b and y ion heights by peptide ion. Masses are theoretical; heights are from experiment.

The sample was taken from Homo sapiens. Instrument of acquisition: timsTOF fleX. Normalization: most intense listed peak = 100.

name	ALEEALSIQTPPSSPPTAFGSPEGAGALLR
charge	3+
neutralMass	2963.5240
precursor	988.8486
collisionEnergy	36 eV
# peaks
442.253/38 y9(2+)
443.214/5 b4
514.251/38 b5
587.814/37 y12(2+)
623.333/63 y13(2+)
627.335/34 b6
714.367/31 b7
770.910/26 y16(2+)
814.426/34 y17(2+)
883.500/39 y9
906.468/32 y19(2+)
954.994/100 y20(2+)
955.509/29 b9
970.532/6 y10
1005.518/43 y21(2+)
1027.553/29 y11
1056.557/29 b10
1069.547/45 y22(2+)
1169.605/31 y24(2+)
1174.621/5 y12
1337.695/31 b13
1443.759/25 y15

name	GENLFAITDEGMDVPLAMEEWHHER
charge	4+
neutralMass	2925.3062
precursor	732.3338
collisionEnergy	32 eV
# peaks
301.114/20 b3
304.162/11 y2
382.683/16 y5(2+)
414.198/17 b4
441.220/16 y3
561.267/12 b5
577.246/14 y8(2+)
578.279/8 y4
612.764/21 y9(2+)
632.304/25 b6
669.306/12 y10(2+)
717.833/100 y11(2+)
745.388/27 b7
767.367/25 y12(2+)
824.880/32 y13(2+)
846.436/23 b8
890.401/24 y14(2+)
893.401/5 y6
918.911/18 y15(2+)
961.463/17 b9
983.433/18 y16(2+)
1022.444/2 y7
1040.946/23 y17(2+)
1091.470/15 y18(2+)
1147.527/5 b11
1224.521/10 y9
1257.065/9 y21(2+)
1337.606/5 y10
1393.594/11 b13
1434.658/10 y11

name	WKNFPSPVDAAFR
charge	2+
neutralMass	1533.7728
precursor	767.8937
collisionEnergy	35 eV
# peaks
315.182/19 b2
322.187/5 y2
393.224/1 y3
429.224/12 b3
464.262/15 y4
576.293/49 b4
579.289/7 y5
673.346/5 b5
760.378/23 b6
775.410/20 y7
862.442/10 y8
956.499/4 b8
959.495/100 y9
1071.526/4 b9
1106.563/16 y10
1142.563/3 b10
1213.600/3 b11
1220.606/16 y11
1348.701/3 y12
1360.668/2 b12

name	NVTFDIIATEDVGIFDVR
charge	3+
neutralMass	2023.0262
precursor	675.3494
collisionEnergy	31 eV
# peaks
315.166/92 b3
536.283/70 y4
649.367/65 y5
690.346/82 b6
706.388/100 y6
724.393/21 y13(2+)
803.430/59 b7
805.457/80 y7
874.467/15 b8
920.484/45 y8
1334.695/26 y12

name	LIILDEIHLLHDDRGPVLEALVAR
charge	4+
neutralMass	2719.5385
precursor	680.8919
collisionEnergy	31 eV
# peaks
227.175/69 b2
568.370/43 b5
648.375/100 y12(2+)
705.889/83 y13(2+)
830.960/87 y15(2+)
887.502/56 y16(2+)
947.556/58 b8
956.032/73 y17(2+)
1191.150/80 y21(2+)

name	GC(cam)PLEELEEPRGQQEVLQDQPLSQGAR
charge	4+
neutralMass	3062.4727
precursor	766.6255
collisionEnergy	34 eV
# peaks
218.059/14 b2
303.178/16 y3
364.706/12 y7(2+)
428.196/22 b4
428.735/15 y8(2+)
431.236/11 y4
518.268/21 y5
550.278/13 y10(2+)
557.239/15 b5
606.820/21 y11(2+)
631.352/25 y6
655.806/18 b11(2+)
656.354/12 y12(2+)
686.281/16 b6
728.405/100 y7
799.365/11 b7
812.375/6 b14(2+)
856.464/22 y8
876.896/18 b15(2+)
877.445/14 y16(2+)
926.431/16 b16(2+)
928.408/14 b8
955.496/7 y17(2+)
971.490/19 y9
982.973/11 b17(2+)
1004.022/11 y18(2+)
1047.002/20 b18(2+)
1057.451/2 b9
1068.543/12 y19(2+)
1099.549/17 y10
1104.516/11 b19(2+)
1168.545/26 b20(2+)
1212.633/12 y11
1311.702/3 y12
1318.649/9 y23(2+)
1409.669/4 b25(2+)

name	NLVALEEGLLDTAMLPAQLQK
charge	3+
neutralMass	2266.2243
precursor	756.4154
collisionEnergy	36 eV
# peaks
228.134/58 b2
275.171/47 y2
327.203/14 b3
388.255/61 y3
398.240/66 b4
500.286/43 y9(2+)
511.324/36 b5
516.314/48 y4
587.351/100 y5
608.324/43 y11(2+)
640.366/69 b6
721.408/41 y13(2+)
935.503/22 y17(2+)
1020.556/58 y19(2+)

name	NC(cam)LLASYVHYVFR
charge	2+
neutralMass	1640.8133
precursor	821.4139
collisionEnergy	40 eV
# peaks
275.081/73 b2
421.256/100 y3
501.249/56 b4
572.286/71 b5
584.319/89 y4
659.318/83 b6
721.378/45 y5
820.446/44 y6
983.510/87 y7
1058.509/32 b9
1070.542/47 y8
1141.579/42 y9
1254.663/29 y10

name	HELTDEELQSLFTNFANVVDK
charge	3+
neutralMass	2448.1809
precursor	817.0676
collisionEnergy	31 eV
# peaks
262.140/56 y2
267.109/28 b2
361.208/23 y3
427.680/17 b7(2+)
460.277/32 y4
484.222/39 b8(2+)
504.261/48 y9(2+)
548.251/48 b9(2+)
574.320/27 y5
577.796/50 y10(2+)
591.767/43 b10(2+)
634.338/28 y11(2+)
645.357/31 y6
648.309/55 b11(2+)
677.854/40 y12(2+)
721.844/100 b12(2+)
725.310/25 b6
741.883/73 y13(2+)
772.367/38 b13(2+)
792.425/27 y7
829.389/32 b14(2+)
854.353/86 b7
902.923/49 b15(2+)
906.468/45 y8
938.442/31 b16(2+)
967.437/28 b8
995.463/23 b17(2+)
1007.516/32 y9
1044.997/53 b18(2+)
1094.531/28 b19(2+)
1095.495/19 b9
1154.584/31 y10
1156.568/6 y20(2+)
1182.527/7 b10
1267.668/31 y11
1295.611/13 b11
1354.700/14 y12

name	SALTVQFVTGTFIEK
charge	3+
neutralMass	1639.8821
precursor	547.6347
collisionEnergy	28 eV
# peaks
276.155/71 y2
373.208/59 b4
600.335/100 b6
637.356/24 y5
694.377/8 y6
747.404/57 b7
795.425/80 y7
894.493/32 y8
1004.541/50 b10
1041.562/24 y9

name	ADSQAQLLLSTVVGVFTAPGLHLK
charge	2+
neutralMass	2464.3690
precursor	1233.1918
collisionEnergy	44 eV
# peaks
664.414/52 y6
735.451/58 y7
827.426/100 b8
940.510/26 b9
1082.636/52 y10
1139.657/82 y11
1238.726/35 y12